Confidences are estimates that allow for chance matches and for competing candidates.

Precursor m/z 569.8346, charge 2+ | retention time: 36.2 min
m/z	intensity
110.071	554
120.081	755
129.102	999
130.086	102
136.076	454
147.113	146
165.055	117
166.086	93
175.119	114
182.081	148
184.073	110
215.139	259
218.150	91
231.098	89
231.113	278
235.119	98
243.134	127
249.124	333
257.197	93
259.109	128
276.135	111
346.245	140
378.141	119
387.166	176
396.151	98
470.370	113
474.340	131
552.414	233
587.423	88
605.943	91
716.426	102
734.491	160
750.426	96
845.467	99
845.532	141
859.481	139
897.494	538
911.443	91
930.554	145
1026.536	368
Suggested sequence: EFQFIKKAK (99%)
PTMs: none
Error: +0.0 ppm
Explained intensity: 41%
Bonds covered: 6 of 8
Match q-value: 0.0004
Protein: Microfibrillar-associated protein 1 (MFAP1, P55081)
Location: 59-67
Species: Homo sapiens
Observed mass: 1137.655 Da
Order not fixed by the main ion series: E1-Q3
Fragment matches: 120.081 is immonium F, 129.102 is y1-H2O, 130.086 is y1-NH3, 147.113 is y1, 218.150 is y2, 249.124 is a2, 259.109 is b2-H2O, 346.245 is y3, 387.166 is b3-H2O, 474.340 is y4, 587.423 is y5, 734.491 is y6, 845.532 is y7-NH3
Probable co-eluting peptide: IEFARKNVY (2+), giving 182.081 is y1, 243.134 is b2, 750.426 is y6, 859.481 is b7, 897.494 is y7, 1026.536 is y8

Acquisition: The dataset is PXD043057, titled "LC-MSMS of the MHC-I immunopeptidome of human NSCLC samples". The specimen is from Homo sapiens. There was no protease digestion in this experiment. Data acquired on orbitrap.